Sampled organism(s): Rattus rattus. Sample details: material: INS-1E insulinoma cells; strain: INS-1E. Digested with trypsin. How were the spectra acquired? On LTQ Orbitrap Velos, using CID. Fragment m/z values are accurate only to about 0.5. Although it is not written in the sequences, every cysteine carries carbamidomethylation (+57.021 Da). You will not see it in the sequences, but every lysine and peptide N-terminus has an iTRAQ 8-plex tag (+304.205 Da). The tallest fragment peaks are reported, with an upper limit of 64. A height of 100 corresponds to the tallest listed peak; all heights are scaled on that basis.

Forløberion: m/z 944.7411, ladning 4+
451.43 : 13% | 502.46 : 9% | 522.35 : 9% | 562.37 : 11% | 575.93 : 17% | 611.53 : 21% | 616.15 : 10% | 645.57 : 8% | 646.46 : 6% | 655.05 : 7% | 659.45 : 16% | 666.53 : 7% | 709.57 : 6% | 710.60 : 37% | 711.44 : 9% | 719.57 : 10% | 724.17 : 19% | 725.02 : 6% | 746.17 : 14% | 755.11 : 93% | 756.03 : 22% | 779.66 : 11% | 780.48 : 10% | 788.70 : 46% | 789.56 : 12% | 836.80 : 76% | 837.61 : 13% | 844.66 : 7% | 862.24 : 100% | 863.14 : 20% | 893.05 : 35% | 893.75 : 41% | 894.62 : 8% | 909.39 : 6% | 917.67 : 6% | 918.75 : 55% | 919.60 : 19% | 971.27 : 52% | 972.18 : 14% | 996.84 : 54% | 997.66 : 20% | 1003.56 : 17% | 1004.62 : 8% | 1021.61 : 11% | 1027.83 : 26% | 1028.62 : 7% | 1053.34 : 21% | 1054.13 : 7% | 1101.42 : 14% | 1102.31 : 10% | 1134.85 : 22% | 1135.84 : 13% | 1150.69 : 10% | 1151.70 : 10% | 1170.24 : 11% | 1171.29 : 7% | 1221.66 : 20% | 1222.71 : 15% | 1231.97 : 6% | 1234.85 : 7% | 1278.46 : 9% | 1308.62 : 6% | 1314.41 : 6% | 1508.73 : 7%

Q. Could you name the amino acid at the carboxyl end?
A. K, lysine.

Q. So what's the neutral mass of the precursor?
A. 3774.935 Da, which is the difference m/z − 1.00728 multiplied by 4.

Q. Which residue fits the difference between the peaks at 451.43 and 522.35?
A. The gap amounts to 70.92; the matching residue is alanine (A) at residue mass 71.04.

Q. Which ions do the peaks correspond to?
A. 451.43 y(1), 522.35 y(2), 659.45 y(3), 1003.56 y(6), 502.46 y(6) 2+, 616.15 y(8) 2+, 666.53 y(9) 2+, 724.17 y(10) 2+, 788.70 y(11) 2+, 862.24 y(12) 2+, 996.84 y(15) 2+, 1053.34 y(16) 2+, 1134.85 y(17) 2+, 1170.24 y(18) 2+, 1234.85 y(19) 2+, 1278.46 y(20) 2+, 562.37 b(3), 709.57 b(4), 1021.61 b(7), 1150.69 b(8), 575.93 b(8) 2+, 1221.66 b(9), 611.53 b(9) 2+, 1308.62 b(10), 655.05 b(10) 2+, 719.57 b(11) 2+, 1508.73 b(12), 755.11 b(12) 2+, 893.05 b(14) 2+, 971.27 b(16) 2+, 1027.83 b(17) 2+, 1101.42 b(18) 2+, 1004.62 y(6) isotope, 1222.71 b(9) isotope

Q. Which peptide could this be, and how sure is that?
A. SAVM(ox)ALQEASEAYLVGLFEDTNLCAIHAK
Match confidence: 99%